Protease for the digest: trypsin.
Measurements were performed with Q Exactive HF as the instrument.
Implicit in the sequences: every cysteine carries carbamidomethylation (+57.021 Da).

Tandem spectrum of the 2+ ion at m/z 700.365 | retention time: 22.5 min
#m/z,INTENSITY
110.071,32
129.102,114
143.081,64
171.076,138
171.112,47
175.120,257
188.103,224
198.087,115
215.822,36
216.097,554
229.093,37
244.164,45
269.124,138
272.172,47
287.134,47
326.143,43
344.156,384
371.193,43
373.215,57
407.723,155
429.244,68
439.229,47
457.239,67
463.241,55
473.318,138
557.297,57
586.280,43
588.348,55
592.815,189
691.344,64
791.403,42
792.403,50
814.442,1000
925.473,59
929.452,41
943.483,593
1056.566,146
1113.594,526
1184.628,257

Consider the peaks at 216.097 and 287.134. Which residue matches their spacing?
The difference is 71.037, which corresponds to alanine (A), residue mass 71.037.

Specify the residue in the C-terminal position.
R, arginine.

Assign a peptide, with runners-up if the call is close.
NTAGIEPEDVAKR
Reliability: 99%

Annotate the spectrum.
171.112 is int(GI); 175.120 is y1+; 188.103 is a2+; 198.087 is b2-H2O+; 216.097 is b2+; 269.124 is b3-H2O+; 287.134 is b3+; 326.143 is b4-H2O+; 344.156 is b4+; 371.193 is int(AGIE); 407.723 is y7++; 429.244 is a5+; 439.229 is b5-H2O+; 457.239 is b5+; 463.241 is y8-H2O++; 473.318 is y4+; 557.297 is y10++; 586.280 is b6+; 588.348 is y5+; 592.815 is y11++; 814.442 is y7+; 925.473 is y8-H2O+; 943.483 is y8+; 1056.566 is y9+; 1113.594 is y10+; 1184.628 is y11+

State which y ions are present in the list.
y1, y4, y5, y7, y8, y9, y10 and y11.

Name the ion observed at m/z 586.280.
It is b6+ at m/z 586.280: the first 6 residues (NTAGIE), charge 1+.

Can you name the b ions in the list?
b2, b3, b4, b5 and b6.

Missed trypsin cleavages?
The count is 1, after K12.